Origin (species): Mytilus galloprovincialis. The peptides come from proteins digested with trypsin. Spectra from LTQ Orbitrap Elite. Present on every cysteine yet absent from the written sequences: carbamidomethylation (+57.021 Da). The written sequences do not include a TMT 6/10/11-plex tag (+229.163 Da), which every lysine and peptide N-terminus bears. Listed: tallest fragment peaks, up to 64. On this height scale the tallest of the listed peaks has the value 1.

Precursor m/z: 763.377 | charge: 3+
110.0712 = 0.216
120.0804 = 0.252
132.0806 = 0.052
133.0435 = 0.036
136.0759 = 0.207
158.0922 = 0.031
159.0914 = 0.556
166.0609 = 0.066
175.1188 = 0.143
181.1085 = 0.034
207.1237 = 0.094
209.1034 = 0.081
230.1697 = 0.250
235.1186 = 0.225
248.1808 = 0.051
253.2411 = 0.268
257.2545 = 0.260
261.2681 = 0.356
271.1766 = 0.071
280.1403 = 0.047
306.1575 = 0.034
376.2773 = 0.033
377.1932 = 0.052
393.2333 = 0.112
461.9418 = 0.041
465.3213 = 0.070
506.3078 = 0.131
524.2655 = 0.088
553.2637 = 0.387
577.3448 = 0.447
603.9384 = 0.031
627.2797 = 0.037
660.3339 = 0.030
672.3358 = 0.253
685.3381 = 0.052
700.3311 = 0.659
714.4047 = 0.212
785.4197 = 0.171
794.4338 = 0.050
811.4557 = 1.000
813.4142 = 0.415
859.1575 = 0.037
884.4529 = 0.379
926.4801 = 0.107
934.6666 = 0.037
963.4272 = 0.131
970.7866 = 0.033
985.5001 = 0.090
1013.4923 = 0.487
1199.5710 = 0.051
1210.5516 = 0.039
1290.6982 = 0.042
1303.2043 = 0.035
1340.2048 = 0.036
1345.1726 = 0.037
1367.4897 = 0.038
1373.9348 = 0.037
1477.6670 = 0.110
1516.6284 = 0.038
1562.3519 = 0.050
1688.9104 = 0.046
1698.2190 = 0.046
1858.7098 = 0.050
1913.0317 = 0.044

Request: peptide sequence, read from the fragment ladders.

Precursor m/z 763.377, charge 3+, neutral mass 2287.109 Da.

y series, C-terminal residue first, counted from water plus a proton (19.018):
y1 175.1188: +156.1010 = R
y? 506.3078: +331.1890 = residues left unassigned
y? 577.3448: +71.0370 = A
y? 714.4047: +137.0599 = H
y? 811.4557: +97.0510 = P
y? 926.4801: +115.0244 = D
Last y -> MH+ (whole peptide): 1361.64 = residues left unassigned

b ions read from the N-terminal end; the starting point is a proton (1.007):
b1 393.2333: +392.2260 = Y with the terminal +229.16
b2 553.2637: +160.0304 = C(+57.02)
b3 700.3311: +147.0674 = F
b4 813.4142: +113.0831 = L/I
b5 884.4529: +71.0387 = A
b6 1013.4923: +129.0394 = E
b7 1199.5710: +186.0787 = W
b9 1477.6670: +278.0960 = a mass that would fit D + Y, or F + M

The complement of y 926.4801 lies 163.07 from b 1199.5710: Y

What the steps support is YCFLAEWYDPHA{331.1890}R; they leave the rest open. Read L as L or I.

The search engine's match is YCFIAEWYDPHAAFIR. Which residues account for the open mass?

AFI weighs 331.190, for the gap of 331.1890.
Peptide mass: 2287.109 Da (calculated).

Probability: 99%
Assigned peaks:
811.4557 y7
700.3311 b3
159.0914 immonium W
1013.4923 b6
577.3448 y5
813.4142 b4
553.2637 b2
884.4529 b5
672.3358 a3
120.0804 immonium F
230.1697 tag ion
235.1186 internal-PH
110.0712 immonium H
714.4047 y6
136.0759 immonium Y
785.4197 a4
175.1188 y1
506.3078 y4
393.2333 b1
1477.6670 b9
926.4801 y8
207.1237 internal-PH-CO
985.5001 a6
209.1034 internal-HA
271.1766 y2-NH3
377.1932 internal-PHAA
1199.5710 b7
794.4338 y7-NH3
280.1403 internal-HAA
133.0435 immonium C(cam)
181.1085 internal-HA-CO
306.1575 internal-PHA
158.0922 y1-NH3